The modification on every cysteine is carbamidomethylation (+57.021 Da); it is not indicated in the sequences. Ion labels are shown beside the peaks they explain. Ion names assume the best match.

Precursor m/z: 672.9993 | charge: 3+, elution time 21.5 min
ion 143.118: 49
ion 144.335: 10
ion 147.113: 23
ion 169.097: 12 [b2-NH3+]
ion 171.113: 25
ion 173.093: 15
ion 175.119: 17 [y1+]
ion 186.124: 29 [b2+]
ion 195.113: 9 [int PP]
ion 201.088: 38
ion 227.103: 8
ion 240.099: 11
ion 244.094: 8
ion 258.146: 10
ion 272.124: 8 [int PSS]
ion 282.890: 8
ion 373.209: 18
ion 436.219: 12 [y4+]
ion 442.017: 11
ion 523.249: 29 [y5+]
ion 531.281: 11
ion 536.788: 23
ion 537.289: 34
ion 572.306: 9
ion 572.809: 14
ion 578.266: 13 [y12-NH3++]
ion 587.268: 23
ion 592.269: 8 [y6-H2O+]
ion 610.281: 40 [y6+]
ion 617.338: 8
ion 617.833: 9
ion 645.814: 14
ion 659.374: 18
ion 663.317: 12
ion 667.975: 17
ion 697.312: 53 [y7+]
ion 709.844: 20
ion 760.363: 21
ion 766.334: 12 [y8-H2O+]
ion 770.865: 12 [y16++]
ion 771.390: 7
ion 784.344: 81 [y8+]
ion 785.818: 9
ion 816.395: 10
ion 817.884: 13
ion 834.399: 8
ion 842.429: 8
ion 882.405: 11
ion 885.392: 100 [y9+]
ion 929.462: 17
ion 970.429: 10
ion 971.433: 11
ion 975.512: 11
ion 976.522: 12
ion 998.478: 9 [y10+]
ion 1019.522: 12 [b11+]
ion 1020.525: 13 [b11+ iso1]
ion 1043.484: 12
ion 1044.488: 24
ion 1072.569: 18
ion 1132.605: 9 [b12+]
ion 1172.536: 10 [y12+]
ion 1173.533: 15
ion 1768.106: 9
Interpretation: GKPPPPPSSSSITSSSSSSSR (prob. 99%)
Modifications: none; Calculated mass: 2015.9760 Da; Precursor error: +0.0 ppm; Cleavages seen: 11 of 20; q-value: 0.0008; Protein match: WAS/WASL interacting protein family member 2 (WIPF2, A0A671TT95); Location: 318-338; Protein's organism: Sparus aurata; Measured neutral mass: 2015.976 Da; Cleavage: one end was not made by the enzyme; Order taken from the database: G1-K2, P6-S9

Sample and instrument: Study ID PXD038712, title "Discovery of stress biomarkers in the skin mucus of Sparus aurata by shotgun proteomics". Species of origin: Sparus aurata. Enzyme used for proteolysis: trypsin. MS used: Q Exactive.